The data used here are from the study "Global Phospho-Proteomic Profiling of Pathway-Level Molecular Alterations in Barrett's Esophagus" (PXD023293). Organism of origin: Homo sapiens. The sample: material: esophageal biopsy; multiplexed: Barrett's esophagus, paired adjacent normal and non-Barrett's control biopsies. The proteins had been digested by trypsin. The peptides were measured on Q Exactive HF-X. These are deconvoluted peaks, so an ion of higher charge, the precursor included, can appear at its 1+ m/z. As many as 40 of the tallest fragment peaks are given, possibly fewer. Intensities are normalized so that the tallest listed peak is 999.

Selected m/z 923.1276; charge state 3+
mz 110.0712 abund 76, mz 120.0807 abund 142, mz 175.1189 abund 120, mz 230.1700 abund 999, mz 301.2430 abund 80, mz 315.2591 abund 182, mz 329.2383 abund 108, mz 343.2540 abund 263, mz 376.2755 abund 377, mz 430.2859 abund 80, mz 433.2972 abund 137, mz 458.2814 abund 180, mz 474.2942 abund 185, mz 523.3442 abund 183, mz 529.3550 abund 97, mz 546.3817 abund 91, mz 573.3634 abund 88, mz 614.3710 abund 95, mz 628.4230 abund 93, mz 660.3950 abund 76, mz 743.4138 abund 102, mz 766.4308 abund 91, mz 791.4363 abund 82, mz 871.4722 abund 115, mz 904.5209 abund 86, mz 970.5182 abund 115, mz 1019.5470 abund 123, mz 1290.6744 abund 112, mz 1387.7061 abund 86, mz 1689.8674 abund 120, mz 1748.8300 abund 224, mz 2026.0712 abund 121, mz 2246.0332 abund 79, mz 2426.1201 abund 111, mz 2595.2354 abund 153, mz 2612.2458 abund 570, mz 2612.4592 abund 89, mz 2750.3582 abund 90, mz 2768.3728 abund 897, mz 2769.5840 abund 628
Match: (+229.16)-LMVSMLDRDMSGTMGFNEFK(+229.16)
Estimated confidence: near certain, 99%
PTMs: a TMT 6/10/11-plex tag on the N-terminus and a TMT 6/10/11-plex tag on K20
Elemental formula: C114[13C]8H197N27[15N]2O35S4
Cleavages seen: 12 of 19
Taxon: Homo sapiens
Neutral mass: 2766.361 Da
Residues the ladder does not order: R8-D9, M10-M14, G15-F16, N17-E18
Peak assignments: 120.0807 is immonium F, 230.1700 is whole tag, 315.2591 is a1, 343.2540 is b1, 376.2755 is y1, 474.2942 is b2, 523.3442 is y2, 573.3634 is b3, 660.3950 is b4, 766.4308 is y4, 791.4363 is b5, 904.5209 is b6, 970.5182 is y6, 1019.5470 is b7, 1290.6744 is b9, 1748.8300 is y13